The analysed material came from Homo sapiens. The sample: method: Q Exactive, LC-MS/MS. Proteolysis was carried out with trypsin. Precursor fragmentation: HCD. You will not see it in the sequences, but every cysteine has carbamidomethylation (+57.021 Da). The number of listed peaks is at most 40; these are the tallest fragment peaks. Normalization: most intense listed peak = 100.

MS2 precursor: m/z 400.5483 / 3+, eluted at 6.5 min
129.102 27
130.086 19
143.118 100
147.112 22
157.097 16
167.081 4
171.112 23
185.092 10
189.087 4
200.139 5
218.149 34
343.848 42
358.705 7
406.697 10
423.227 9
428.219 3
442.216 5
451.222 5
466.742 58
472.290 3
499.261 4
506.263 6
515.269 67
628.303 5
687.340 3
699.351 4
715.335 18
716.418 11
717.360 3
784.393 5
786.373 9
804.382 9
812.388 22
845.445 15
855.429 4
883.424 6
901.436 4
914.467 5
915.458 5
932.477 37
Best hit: AVPSEGRVGEAK [90%]
Elemental formula: C50H86N16O18
Precursor mass error: -6.3 ppm
Backbone bonds with an ion: 6 of 11
Protein: Paralemmin-3 (PALM3, A6NDB9)
Taxon: Homo sapiens
Peaks accounted for:
129.102 27 y1-H2O
130.086 19 y1-NH3
143.118 100 a2
147.112 22 y1
157.097 16 int VG
167.081 4 int PS-H2O
171.112 23 b2
185.092 10 int PS
189.087 4 n/a
200.139 5 y2-H2O
218.149 34 y2
343.848 42 y10^3
358.705 7 y7^2
406.697 10 n/a
423.227 9 y8^2
428.219 3 n/a
442.216 5 n/a
451.222 5 n/a
466.742 58 y9^2
472.290 3 n/a
499.261 4 n/a
506.263 6 y10-H2O^2
515.269 67 y10^2
628.303 5 n/a
687.340 3 n/a
699.351 4 n/a
715.335 18 n/a
716.418 11 n/a
717.360 3 n/a
784.393 5 n/a
786.373 9 n/a
804.382 9 n/a
812.388 22 n/a
845.445 15 y8
855.429 4 n/a
883.424 6 n/a
901.436 4 n/a
914.467 5 y9-H2O
915.458 5 y9-NH3
932.477 37 y9